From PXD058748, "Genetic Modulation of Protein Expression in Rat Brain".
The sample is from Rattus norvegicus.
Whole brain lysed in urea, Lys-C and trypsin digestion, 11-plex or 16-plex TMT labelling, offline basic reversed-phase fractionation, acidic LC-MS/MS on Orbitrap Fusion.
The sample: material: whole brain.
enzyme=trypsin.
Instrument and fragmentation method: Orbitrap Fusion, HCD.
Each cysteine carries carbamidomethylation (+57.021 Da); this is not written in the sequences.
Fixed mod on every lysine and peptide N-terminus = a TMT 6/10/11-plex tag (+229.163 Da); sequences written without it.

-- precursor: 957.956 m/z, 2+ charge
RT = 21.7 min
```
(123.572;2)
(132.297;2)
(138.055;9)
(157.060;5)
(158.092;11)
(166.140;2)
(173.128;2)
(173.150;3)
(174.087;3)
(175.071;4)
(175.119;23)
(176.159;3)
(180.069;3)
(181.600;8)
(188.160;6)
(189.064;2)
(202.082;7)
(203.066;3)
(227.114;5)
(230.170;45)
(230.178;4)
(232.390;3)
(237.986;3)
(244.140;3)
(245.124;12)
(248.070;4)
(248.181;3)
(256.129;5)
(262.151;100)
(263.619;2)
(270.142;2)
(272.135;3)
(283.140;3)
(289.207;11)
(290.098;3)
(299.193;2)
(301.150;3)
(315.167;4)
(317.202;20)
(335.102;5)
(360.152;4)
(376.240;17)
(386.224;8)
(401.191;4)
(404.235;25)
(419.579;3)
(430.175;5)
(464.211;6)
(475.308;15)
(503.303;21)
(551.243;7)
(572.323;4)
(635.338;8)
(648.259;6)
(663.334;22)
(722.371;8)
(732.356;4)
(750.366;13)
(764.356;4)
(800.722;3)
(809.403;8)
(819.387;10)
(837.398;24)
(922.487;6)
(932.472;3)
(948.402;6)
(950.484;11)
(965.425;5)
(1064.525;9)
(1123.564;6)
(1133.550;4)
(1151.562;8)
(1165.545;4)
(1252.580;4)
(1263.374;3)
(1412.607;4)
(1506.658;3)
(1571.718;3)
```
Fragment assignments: [(175.12, "y1"), (262.15, "y2"), (464.21, "y4"), (551.24, "y5"), (764.36, "y7"), (965.43, "y9"), (1165.55, "y11"), (1252.58, "y12"), (1412.61, "y13"), (317.20, "b1"), (404.24, "b2"), (503.30, "b3"), (663.33, "b4"), (750.37, "b5"), (837.40, "b6"), (950.48, "b7"), (1064.53, "b8"), (1151.56, "b9"), (158.09, "y1-17"), (244.14, "y2-18"), (245.12, "y2-17"), (360.15, "y3-17"), (648.26, "y6-17"), (948.40, "y9-17"), (386.22, "b2-18"), (732.36, "b5-18"), (819.39, "b6-18"), (932.47, "b7-18"), (1133.55, "b9-18"), (289.21, "a1"), (376.24, "a2"), (475.31, "a3"), (635.34, "a4"), (722.37, "a5"), (809.40, "a6"), (922.49, "a7"), (1123.56, "a9"), (157.06, "internal SS-18"), (174.09, "internal NS-28"), (175.07, "internal SS"), (202.08, "internal NS"), (203.07, "internal SD"), (248.07, "internal CS"), (283.14, "internal NSV-18"), (290.10, "internal SSD"), (301.15, "internal NSV"), (315.17, "internal SLN"), (335.10, "internal CSS"), (230.17, "whole tag")]
Candidate peptides:
  SSVCSSLNSVNSSDSR - very high
Chemical formula: C71[13C]4H128N23[15N]O32S
Backbone bonds with an ion: 13 of 15
Order not shown by the fragments: V10-N11, S13-D14